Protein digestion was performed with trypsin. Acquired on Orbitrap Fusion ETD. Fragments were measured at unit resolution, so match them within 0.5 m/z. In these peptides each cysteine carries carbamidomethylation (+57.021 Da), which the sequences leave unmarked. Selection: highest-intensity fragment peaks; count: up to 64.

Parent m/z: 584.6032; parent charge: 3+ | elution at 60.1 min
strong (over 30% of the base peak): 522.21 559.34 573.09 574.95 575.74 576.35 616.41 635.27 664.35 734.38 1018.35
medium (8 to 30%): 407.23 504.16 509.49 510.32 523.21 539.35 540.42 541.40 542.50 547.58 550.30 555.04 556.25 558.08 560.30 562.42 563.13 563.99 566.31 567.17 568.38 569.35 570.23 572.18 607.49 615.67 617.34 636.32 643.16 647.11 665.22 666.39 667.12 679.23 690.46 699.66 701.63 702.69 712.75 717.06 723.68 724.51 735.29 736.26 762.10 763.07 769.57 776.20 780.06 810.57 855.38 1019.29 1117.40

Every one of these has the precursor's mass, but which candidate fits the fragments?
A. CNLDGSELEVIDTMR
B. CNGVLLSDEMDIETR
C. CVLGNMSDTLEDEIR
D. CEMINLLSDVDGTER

CNLDGSELEVIDTMR, option A.

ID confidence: high
Fragment annotation: 407.23 y3; 504.16 y4-H2O; 522.21 y4; 523.21 y4 isotope; 559.34 b10++; 615.67 b11++; 635.27 y5; 636.32 y5 isotope; 647.11 b6; 664.35 b12-H2O++; 734.38 y6; 735.29 y6 isotope; 776.20 b7; 1018.35 b9; 1019.29 b9 isotope; 1117.40 b10